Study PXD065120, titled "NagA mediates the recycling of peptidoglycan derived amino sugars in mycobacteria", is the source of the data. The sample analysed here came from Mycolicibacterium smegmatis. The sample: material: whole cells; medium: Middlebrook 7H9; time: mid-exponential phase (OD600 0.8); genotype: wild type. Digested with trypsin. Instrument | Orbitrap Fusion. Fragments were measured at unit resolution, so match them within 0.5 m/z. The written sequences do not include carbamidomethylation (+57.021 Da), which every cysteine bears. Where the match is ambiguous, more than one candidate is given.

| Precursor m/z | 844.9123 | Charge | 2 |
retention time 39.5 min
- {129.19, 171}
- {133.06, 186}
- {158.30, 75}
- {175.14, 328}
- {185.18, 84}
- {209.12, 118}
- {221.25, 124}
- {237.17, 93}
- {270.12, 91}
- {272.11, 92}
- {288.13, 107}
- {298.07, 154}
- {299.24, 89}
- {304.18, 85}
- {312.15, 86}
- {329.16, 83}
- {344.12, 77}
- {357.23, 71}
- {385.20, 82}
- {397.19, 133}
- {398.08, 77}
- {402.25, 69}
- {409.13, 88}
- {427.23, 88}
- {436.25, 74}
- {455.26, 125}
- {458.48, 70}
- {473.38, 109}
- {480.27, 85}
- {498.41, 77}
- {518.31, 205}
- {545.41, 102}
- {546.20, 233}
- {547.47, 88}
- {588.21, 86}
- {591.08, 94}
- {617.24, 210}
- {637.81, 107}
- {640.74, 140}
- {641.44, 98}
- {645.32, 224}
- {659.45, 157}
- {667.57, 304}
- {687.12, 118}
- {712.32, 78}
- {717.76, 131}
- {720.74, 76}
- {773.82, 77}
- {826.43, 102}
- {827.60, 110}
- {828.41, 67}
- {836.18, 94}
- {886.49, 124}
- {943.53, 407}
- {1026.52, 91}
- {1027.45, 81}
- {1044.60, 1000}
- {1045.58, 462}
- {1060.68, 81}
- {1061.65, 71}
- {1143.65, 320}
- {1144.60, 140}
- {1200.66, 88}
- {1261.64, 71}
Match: TFCHVTGGGLAGNLER - very strong, 99%
Formula: C71H113N23O23S
Calculated mass: 1687.8100 Da
Precursor mass error: +0.0 ppm
Bonds covered: 10 of 15
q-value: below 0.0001
Precursor neutral mass: 1687.810 Da
Annotated peaks:
- {129.19, 171} "?"
- {133.06, 186} "?"
- {158.30, 75} "?"
- {175.14, 328} "y1"
- {185.18, 84} "?"
- {209.12, 118} "?"
- {221.25, 124} "a2"
- {237.17, 93} "?"
- {270.12, 91} "?"
- {272.11, 92} "?"
- {288.13, 107} "?"
- {298.07, 154} "?"
- {299.24, 89} "?"
- {304.18, 85} "y2"
- {312.15, 86} "?"
- {329.16, 83} "?"
- {344.12, 77} "?"
- {357.23, 71} "?"
- {385.20, 82} "?"
- {397.19, 133} "?"
- {398.08, 77} "?"
- {402.25, 69} "?"
- {409.13, 88} "b3"
- {427.23, 88} "?"
- {436.25, 74} "?"
- {455.26, 125} "?"
- {458.48, 70} "?"
- {473.38, 109} "?"
- {480.27, 85} "?"
- {498.41, 77} "?"
- {518.31, 205} "a4"
- {545.41, 102} "?"
- {546.20, 233} "b4"
- {547.47, 88} "?"
- {588.21, 86} "y5"
- {591.08, 94} "?"
- {617.24, 210} "a5"
- {637.81, 107} "?"
- {640.74, 140} "?"
- {641.44, 98} "?"
- {645.32, 224} "b5"
- {659.45, 157} "y6"
- {667.57, 304} "?"
- {687.12, 118} "?"
- {712.32, 78} "?"
- {717.76, 131} "?"
- {720.74, 76} "y14 2+"
- {773.82, 77} "?"
- {826.43, 102} "?"
- {827.60, 110} "?"
- {828.41, 67} "?"
- {836.18, 94} "precursor-H2O 2+"
- {886.49, 124} "y9"
- {943.53, 407} "y10"
- {1026.52, 91} "y11-H2O"
- {1027.45, 81} "?"
- {1044.60, 1000} "y11"
- {1045.58, 462} "y11 13C"
- {1060.68, 81} "?"
- {1061.65, 71} "?"
- {1143.65, 320} "y12"
- {1144.60, 140} "y12 13C"
- {1200.66, 88} "?"
- {1261.64, 71} "?"